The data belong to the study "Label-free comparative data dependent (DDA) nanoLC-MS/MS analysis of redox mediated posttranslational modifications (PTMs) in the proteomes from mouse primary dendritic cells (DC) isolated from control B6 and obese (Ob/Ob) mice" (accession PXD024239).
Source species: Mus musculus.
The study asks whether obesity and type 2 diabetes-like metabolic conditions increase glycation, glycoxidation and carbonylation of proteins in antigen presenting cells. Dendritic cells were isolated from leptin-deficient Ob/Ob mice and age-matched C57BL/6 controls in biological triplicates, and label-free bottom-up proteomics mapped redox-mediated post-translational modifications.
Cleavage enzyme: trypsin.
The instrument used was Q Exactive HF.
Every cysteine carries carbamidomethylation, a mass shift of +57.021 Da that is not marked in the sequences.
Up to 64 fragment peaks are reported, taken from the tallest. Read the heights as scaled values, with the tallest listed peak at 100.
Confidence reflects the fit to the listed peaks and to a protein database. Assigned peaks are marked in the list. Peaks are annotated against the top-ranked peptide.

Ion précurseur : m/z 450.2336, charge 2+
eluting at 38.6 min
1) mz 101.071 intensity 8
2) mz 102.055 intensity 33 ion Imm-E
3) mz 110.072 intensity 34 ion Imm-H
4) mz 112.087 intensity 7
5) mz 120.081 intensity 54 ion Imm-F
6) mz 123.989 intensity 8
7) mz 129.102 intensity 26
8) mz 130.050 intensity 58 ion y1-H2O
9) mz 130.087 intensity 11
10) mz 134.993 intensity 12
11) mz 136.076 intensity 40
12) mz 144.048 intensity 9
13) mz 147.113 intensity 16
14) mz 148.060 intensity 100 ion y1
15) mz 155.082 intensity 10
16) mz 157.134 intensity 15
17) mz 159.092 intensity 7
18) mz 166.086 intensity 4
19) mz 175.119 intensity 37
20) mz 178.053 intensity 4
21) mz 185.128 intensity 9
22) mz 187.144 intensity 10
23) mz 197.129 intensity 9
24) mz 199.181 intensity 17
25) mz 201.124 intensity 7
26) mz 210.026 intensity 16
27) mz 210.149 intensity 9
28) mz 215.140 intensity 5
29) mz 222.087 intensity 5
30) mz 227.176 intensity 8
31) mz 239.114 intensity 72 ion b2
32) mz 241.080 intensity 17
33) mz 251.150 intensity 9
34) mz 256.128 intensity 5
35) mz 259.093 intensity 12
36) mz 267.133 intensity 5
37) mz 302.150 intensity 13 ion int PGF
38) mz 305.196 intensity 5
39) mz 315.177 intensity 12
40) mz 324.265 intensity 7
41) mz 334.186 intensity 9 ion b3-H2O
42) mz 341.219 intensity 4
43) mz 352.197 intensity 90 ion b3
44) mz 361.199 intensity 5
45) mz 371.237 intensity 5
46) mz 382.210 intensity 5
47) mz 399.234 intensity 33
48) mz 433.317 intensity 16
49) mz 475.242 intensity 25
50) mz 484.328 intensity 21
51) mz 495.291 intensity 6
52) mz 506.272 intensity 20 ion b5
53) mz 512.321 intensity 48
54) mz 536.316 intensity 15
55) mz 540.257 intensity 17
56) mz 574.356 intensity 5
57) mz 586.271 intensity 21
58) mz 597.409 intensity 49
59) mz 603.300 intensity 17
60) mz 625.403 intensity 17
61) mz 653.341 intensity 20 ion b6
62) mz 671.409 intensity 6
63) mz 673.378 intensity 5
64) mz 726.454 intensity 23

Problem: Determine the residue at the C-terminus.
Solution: Glutamate, symbol E.

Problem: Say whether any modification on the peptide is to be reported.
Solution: No reportable modification.

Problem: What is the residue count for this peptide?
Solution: 8 amino acid residues.

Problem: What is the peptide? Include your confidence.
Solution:
- THLPGFVE	high

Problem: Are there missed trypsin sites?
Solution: No.

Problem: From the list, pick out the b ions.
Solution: b2, b3, b5 and b6.

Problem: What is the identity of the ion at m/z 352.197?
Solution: m/z 352.197: b3, the first 3 residues (THL), charge 1+.